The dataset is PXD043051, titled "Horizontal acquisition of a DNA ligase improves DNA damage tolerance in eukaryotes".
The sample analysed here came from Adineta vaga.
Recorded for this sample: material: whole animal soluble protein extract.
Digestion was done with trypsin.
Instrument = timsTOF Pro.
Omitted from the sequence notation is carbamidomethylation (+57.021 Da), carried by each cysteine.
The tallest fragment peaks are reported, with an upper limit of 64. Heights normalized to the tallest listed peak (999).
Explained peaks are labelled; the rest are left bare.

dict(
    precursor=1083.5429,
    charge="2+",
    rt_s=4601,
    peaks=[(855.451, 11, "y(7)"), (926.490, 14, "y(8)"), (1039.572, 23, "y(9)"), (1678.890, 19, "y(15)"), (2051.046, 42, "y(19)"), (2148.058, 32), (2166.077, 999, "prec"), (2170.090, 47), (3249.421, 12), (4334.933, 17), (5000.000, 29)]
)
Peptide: DGVSEGQFAHVLAHELMAVR
Estimated probability: 90%
PTMs: none | Molecular formula: C94H148N28O29S | Precursor error: +1.1 ppm | Share of listed intensity explained: 89% | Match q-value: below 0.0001 | Observed mass: 2165.071 Da